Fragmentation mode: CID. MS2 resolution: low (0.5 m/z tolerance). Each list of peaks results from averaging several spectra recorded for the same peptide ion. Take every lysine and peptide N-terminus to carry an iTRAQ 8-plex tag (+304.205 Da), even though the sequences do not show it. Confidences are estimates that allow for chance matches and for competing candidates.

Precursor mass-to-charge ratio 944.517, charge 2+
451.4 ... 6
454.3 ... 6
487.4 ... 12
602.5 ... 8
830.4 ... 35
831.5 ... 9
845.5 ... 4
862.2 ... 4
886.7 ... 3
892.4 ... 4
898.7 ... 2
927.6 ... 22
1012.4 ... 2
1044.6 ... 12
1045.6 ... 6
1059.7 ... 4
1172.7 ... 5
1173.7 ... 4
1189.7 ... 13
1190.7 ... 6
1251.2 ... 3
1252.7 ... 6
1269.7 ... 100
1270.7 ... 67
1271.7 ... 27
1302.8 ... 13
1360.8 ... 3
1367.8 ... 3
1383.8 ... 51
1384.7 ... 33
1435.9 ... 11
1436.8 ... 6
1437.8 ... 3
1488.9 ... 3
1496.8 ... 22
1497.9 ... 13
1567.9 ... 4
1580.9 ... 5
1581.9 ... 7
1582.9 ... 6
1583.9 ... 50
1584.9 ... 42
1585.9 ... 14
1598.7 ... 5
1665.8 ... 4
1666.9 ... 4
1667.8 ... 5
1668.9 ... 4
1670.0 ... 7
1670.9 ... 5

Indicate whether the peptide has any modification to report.
No, none.

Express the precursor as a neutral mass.
Neutral mass: 1887.019 Da; formula: (m/z − 1.00728) × 2.

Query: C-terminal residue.
R = arginine.

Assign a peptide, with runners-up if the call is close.
SINPQTIMLGQEPR
Reliability: confident, 99%
Alternatives: none found

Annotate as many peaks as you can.
- 1269.7: y11
- 1270.7: y11 iso1
- 1383.8: y12
- 830.4: y7
- 1384.7: y12 iso1
- 1496.8: y13
- 927.6: b6-H2O
- 1497.9: y13 iso1
- 1302.8: b9
- 1189.7: b8
- 1044.6: y9
- 487.4: b2-H2O
- 831.5: y7 iso1
- 602.5: b3-NH3
- 1045.6: y9 iso1
- 1252.7: y11-NH3
- 1190.7: b8 iso1
- 1598.7: b12-H2O

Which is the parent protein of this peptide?
26S proteasome non-ATPase regulatory subunit 14 homolog (RPN11, Q9LT08), residues 161 to 174.

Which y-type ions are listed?
y7, y9, y11, y12 and y13.

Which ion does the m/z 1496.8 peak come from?
The ion at m/z 1496.8 is y13, corresponding to the last 13 residues (INPQTIMLGQEPR), charge 1+.